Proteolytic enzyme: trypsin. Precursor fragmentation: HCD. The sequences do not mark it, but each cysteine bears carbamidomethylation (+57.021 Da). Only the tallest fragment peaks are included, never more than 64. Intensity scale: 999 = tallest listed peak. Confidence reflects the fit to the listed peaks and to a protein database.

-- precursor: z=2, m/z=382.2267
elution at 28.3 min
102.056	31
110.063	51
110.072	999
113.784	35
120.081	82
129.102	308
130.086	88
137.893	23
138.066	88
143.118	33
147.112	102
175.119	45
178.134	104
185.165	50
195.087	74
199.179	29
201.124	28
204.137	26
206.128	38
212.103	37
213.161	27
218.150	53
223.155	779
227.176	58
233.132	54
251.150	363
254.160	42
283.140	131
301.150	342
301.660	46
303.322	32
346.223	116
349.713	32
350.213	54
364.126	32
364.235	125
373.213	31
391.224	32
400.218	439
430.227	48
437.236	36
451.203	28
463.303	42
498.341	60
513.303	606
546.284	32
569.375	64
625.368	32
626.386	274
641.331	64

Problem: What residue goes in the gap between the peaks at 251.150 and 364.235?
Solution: The two peaks differ by 113.085; this matches leucine or isoleucine (L/I), residue mass 113.084.

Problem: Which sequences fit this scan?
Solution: HIIVD[Dehydrated]GK
Chance of being right: 0.90
Other candidates: none found

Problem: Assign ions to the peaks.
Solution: 110.072 [imm H], 129.102 [y_1-H2O], 130.086 [y_1-NH3], 147.112 [y_1], 185.165 [internal IV-CO], 199.179 [internal II-CO], 204.137 [y_2], 213.161 [internal IV], 223.155 [a_2], 227.176 [internal II], 251.150 [b_2], 283.140 [y_3-H2O], 301.150 [y_3], 346.223 [b_3-H2O], 364.235 [b_3], 400.218 [y_4], 463.303 [b_4], 513.303 [y_5], 626.386 [y_6]

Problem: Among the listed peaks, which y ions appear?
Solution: y1, y2, y3, y4, y5 and y6.

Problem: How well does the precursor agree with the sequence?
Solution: Theory gives m/z 382.2267; the error is then 0.0 ppm.

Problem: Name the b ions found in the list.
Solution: b2, b3 and b4.

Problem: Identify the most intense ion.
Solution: Assignment for m/z 110.072: imm H, i.e. the immonium ion of histidine.